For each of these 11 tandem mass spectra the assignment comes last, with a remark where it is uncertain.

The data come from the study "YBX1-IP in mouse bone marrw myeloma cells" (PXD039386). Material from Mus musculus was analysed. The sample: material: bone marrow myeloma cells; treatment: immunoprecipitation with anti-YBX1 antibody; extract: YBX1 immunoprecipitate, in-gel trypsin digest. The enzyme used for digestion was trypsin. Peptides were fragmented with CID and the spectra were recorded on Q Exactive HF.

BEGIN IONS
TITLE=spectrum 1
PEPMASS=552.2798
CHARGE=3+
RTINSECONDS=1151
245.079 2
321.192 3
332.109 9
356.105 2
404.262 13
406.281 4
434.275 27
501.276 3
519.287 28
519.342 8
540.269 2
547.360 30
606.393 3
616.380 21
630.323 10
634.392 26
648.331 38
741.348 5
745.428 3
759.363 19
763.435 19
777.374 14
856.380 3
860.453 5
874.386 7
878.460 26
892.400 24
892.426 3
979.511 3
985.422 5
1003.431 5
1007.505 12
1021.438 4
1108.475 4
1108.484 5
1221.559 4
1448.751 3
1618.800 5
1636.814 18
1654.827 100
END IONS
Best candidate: no confident match

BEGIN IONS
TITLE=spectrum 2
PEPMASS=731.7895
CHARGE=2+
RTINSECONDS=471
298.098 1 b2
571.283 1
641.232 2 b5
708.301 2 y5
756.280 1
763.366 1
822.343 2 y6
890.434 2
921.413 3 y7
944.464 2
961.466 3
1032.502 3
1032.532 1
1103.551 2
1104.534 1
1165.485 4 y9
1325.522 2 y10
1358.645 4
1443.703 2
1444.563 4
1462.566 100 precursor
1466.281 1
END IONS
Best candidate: HC[Carbamidomethyl]EDVNEC[Propionamide]ETR
P(correct): 35%

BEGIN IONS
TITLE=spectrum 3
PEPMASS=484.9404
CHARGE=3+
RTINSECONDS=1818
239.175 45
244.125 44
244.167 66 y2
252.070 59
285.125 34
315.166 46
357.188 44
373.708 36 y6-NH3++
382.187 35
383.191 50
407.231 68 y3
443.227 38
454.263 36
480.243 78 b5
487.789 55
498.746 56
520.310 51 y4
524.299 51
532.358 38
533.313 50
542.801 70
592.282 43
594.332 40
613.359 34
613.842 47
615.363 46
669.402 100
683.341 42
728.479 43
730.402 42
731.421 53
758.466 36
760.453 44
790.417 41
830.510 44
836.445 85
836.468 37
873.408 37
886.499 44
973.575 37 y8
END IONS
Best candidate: PPGEVPLKDLYPK
P(correct): 60%

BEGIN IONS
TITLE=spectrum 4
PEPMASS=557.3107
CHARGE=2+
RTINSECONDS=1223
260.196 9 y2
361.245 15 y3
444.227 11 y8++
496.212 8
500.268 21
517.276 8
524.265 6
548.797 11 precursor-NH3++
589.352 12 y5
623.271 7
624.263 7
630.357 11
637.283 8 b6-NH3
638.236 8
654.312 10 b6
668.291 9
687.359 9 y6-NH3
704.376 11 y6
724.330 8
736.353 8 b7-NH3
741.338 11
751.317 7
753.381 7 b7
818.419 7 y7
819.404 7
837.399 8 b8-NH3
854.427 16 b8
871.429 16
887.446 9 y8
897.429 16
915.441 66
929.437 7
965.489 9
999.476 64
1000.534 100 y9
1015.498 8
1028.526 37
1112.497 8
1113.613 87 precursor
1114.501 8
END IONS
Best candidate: LLS[Dehydrated]NDEVTIK
P(correct): 90%
Intensity explained: 49% | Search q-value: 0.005 | Species: Mus musculus

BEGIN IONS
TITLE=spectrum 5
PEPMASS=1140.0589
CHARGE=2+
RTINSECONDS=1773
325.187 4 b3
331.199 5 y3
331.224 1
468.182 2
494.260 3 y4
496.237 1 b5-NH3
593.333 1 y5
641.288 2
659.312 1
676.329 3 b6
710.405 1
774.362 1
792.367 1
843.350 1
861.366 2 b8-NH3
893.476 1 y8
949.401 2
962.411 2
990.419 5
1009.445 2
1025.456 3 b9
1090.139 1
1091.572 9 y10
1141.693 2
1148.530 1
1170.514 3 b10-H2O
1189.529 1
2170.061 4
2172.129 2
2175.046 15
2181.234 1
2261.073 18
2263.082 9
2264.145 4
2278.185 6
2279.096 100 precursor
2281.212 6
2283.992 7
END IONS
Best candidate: QPVSTYN[Deamidated]SFYPTSNVVYSPK
P(correct): 80%
Lower-ranked matches: QPVSTYNSFYPTSNVVYSPK as its M+1 isotope (prob. 5%)
Species: Mus musculus

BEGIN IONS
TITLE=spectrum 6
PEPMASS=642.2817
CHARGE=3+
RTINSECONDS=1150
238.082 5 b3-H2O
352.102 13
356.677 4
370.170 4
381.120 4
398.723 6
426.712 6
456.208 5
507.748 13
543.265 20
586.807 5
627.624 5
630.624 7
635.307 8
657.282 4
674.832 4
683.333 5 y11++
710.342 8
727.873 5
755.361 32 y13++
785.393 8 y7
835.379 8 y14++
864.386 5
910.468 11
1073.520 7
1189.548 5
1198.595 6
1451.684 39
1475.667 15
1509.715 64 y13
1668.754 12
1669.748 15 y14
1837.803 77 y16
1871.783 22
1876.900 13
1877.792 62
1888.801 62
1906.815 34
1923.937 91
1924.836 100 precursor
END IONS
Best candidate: SQ[Ammonia-loss]GC[Carbamidomethyl]GSNFYRPGYFSSK
P(correct): 40%

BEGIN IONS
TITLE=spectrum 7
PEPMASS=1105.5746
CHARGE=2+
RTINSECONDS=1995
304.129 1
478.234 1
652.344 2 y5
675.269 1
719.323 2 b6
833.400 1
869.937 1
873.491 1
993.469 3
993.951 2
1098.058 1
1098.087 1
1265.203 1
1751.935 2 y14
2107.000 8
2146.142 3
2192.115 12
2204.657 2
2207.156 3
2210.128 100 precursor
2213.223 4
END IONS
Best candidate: QAC[Carbamidomethyl]VLM[Oxidation]IK[Carbamidomethyl]ALELDSNLYR
P(correct): 20%
Lower-ranked matches: QAC[Carbamidomethyl]VLM[Oxidation]IKALE[Carbamidomethyl]LDSNLYR (prob. 10%); QAC[Carbamidomethyl]VLM[Oxidation]IKALELD[Carbamidomethyl]SNLYR (prob. 10%)

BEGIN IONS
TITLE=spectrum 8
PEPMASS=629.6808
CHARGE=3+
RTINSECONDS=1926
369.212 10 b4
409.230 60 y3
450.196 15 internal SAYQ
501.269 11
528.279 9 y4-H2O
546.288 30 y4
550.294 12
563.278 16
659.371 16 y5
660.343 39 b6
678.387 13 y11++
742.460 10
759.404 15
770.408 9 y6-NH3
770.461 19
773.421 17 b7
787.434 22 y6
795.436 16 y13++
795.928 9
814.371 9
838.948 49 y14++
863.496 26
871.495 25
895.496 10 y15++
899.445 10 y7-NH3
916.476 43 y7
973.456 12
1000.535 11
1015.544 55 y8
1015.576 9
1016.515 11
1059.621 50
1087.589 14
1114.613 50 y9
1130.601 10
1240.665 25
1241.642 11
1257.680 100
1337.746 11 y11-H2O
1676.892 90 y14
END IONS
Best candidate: PISAYQIVVEQLHPHR
P(correct): 99%
Intensity explained: 59% | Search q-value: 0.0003

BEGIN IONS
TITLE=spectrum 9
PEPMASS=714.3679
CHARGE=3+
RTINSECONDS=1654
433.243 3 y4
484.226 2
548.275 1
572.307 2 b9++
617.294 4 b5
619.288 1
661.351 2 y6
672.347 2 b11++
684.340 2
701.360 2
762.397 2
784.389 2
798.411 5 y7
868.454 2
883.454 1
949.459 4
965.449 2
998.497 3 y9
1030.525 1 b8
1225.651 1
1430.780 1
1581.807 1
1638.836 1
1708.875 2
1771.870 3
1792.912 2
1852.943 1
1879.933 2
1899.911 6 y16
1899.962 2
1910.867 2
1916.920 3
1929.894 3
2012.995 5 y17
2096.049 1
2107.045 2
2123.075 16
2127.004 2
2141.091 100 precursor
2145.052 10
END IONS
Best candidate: KLEMDLK[Carbamidomethyl]DLEAHIDTANK
P(correct): 50%
Lower-ranked matches: KLEMDLKD[Carbamidomethyl]LEAHIDTANK (prob. 20%)

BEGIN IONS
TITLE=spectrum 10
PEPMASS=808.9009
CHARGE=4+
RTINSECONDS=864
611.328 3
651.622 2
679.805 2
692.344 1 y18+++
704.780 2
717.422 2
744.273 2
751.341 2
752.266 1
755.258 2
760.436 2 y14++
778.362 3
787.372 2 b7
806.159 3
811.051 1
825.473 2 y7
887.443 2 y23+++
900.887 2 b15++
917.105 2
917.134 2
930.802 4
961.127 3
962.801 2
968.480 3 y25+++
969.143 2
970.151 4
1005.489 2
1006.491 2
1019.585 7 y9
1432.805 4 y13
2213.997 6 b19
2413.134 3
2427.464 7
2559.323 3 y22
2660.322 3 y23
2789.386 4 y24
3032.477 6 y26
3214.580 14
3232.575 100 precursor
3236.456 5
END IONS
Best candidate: SLENETLNKEE[Methyl]DC[Carbamidomethyl]HSPTSKPPKPDQPLK
P(correct): 10%
Lower-ranked matches: SLENETLNKE[Methyl]EDC[Carbamidomethyl]HSPTSKPPKPDQPLK (prob. 10%); SLENETLNKEED[Methyl]C[Carbamidomethyl]HSPTSKPPKPDQPLK (prob. 5%); SLENETLNK[Methyl]EEDC[Carbamidomethyl]HSPTSKPPKPDQPLK (prob. 5%)

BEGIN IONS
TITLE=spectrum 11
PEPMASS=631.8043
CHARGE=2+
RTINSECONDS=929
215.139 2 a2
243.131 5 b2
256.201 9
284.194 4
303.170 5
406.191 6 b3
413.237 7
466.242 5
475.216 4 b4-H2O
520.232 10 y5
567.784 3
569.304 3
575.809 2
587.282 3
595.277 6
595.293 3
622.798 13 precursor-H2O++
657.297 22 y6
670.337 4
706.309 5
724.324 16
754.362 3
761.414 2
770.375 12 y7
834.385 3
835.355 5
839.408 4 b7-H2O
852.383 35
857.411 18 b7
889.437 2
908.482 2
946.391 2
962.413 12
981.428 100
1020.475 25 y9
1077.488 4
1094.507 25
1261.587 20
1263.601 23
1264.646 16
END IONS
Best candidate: ELYSIHNSGDK
P(correct): 99%
Intensity explained: 27% | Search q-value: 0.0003 | Species: Mus musculus